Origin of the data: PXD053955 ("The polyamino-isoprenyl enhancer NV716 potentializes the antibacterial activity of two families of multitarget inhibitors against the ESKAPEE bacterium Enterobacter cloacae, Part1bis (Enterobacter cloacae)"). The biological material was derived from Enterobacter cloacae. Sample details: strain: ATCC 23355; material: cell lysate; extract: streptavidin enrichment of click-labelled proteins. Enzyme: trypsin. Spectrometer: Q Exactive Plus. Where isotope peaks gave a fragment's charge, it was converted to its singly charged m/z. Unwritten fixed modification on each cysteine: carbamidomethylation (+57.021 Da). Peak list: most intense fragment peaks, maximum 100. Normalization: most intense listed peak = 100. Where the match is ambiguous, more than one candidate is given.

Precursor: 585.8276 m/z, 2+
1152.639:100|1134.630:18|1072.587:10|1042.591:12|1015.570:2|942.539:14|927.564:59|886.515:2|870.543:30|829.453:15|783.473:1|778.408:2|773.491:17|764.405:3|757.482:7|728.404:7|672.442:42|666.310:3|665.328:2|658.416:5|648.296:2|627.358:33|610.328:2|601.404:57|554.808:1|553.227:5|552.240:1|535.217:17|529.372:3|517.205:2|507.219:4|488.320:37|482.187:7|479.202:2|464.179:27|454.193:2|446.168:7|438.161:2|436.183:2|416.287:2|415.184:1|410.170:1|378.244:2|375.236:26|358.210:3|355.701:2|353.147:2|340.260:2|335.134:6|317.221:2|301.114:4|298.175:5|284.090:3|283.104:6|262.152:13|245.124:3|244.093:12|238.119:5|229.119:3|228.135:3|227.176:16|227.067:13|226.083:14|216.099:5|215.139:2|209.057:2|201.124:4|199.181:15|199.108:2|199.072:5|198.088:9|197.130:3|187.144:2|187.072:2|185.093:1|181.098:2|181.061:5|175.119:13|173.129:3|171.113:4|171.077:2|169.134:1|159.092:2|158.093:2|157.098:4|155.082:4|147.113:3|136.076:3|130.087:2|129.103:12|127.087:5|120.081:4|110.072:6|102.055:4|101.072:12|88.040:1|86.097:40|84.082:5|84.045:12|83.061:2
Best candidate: QDGPTALILSR
Confidence: firm
Mods: none
Monoisotopic mass: 1169.6404 Da
Precursor error: +0.2 ppm
Bonds covered: 10 of 10
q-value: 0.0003
Annotated peaks:
175.119 y1 +R
262.152 y2 +S
375.236 y3 +L
488.320 y4 +I
601.404 y5 +L
672.442 y6 +A
773.491 y7 +T
870.543 y8 +P
927.564 y9 +G
1042.591 y10 +D
244.093 b2 +QD
301.114 b3 +G
158.093 y1-NH3
245.124 y2-NH3
358.210 y3-NH3
378.244 y7-H2O++
226.083 b2-H2O
227.067 b2-NH3
283.104 b3-H2O
284.090 b3-NH3
482.187 b5-NH3
552.240 b6-H2O
553.227 b6-NH3
665.328 b7-H2O
666.310 b7-NH3
778.408 b8-H2O
101.072 a1
216.099 a2
127.087 internal-GP-CO
155.082 internal-GP
171.113 internal-PT-CO
173.129 internal-LS-CO
181.098 internal-PT-H2O
199.108 internal-PT
199.181 internal-LI-CO
201.124 internal-LS
227.176 internal-LI
340.260 internal-LIL
84.045 immonium Q-NH3
86.097 immonium L/I
88.040 immonium D